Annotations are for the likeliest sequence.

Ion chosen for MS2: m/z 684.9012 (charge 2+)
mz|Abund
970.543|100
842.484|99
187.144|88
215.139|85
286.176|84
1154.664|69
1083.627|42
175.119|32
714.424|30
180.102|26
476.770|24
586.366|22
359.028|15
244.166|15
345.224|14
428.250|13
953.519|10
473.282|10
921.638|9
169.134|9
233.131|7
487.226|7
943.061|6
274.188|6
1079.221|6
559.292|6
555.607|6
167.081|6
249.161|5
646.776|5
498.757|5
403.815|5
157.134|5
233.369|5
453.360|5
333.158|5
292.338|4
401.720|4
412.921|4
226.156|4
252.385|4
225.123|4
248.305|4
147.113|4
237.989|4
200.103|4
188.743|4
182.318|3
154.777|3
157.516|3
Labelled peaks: y1 = 175.119 | y2 = 274.188 | y3 = 345.224 | y4 = 473.282 | y5 = 586.366 | y6 = 714.424 | y7 = 842.484 | y8 = 970.543 | y9 = 1083.627 | y10 = 1154.664 | b2 = 215.139 | b3 = 286.176 | y8-17 = 953.519 | a2 = 187.144 | internal QA = 200.103
Proposed sequence: TLALQQQLQAVR, probability 99%
Mods: none; Mass error: -0.5 ppm; Share of listed intensity explained: 74%; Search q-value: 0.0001; Taxon: Mus musculus; Order taken from the database: T1-L2

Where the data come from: Sample species: Mus musculus. Experimental condition: material: RNA pull-down eluate from differentiated neuronal cell lysate; extract: desthiobiotinylated RNA affinity purification. The enzyme used for digestion was trypsin. Instrument for these spectra: Q Exactive HF. The software merged each recognised isotope cluster into one peak at charge 1.